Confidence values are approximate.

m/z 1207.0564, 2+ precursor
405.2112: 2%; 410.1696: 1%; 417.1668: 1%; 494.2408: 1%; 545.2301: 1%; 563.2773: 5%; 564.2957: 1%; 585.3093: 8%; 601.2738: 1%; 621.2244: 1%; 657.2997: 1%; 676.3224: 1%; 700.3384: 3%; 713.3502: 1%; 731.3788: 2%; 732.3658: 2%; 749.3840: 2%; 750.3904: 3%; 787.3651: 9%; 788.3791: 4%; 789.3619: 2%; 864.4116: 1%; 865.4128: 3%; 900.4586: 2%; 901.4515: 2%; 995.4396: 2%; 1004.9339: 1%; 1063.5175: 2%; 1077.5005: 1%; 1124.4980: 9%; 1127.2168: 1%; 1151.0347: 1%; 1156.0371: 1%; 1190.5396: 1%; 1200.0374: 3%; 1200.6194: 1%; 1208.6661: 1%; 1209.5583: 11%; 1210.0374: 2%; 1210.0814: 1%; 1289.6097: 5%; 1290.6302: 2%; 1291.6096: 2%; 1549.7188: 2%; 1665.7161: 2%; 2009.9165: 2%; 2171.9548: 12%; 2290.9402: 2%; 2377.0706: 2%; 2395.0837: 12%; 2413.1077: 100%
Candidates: {"LQYGTSVDMEPEYISDGPQQR": "confident"}
Modified residues: none | Molecular formula: C103H157N27O38S | Mass error: +3.3 ppm | Explained intensity: 69% | Bond coverage: 12 of 20 | From protein: Cytosolic 5'-nucleotidase 1B (Nt5c1b, Q91YE9) | Order not shown by the fragments: L1-Q2, G4-T5, S6-V7, P11-E12, G17-R21
Ions assigned: 405.2112 = b3, 563.2773 = b5, 585.3093 = y5, 700.3384 = y6, 731.3788 = b7-18, 732.3658 = b7-17, 749.3840 = b7, 787.3651 = y7, 864.4116 = b8, 900.4586 = y8, 995.4396 = b9, 1004.9339 = y18^2+, 1063.5175 = y9, 1124.4980 = b10, 1289.6097 = y11, 1549.7188 = y13, 2171.9548 = y19, 2413.1077 = p

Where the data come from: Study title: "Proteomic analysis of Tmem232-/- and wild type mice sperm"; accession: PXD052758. The analysed material came from Mus musculus. Sample details: material: sperm from caudal epididymis; time: 8 weeks old; multiplexed genotypes: Tmem232 knockout and wild type. The digestion used trypsin. Tandem mass spectra were obtained on timsTOF Pro. The peak lists were processed by MaxQuant, which moves fragments of known charge to their 1+ m/z.